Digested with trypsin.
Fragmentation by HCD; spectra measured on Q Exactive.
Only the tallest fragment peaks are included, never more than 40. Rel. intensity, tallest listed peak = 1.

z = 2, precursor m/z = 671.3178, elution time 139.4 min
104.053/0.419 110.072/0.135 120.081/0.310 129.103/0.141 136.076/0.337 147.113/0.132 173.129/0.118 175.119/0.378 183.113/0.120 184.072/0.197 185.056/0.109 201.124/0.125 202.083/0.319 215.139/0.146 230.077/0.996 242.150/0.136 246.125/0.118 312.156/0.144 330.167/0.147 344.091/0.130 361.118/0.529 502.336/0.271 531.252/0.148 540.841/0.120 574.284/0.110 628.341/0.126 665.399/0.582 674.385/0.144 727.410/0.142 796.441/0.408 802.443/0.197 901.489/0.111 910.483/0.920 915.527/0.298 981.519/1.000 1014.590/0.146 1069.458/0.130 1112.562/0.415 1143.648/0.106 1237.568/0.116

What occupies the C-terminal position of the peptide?
Arginine, R.

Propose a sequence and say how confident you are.
1. NDMANMYTLLR (0.99)

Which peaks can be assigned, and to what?
175.119 y1, 502.336 y4, 665.399 y5, 796.441 y6, 910.483 y7, 981.519 y8, 1112.562 y9, 230.077 b2, 361.118 b3, 344.091 b3-NH3, 202.083 a2, 215.139 int TL, 104.053 imm. M, 136.076 imm. Y

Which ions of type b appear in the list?
b2 and b3.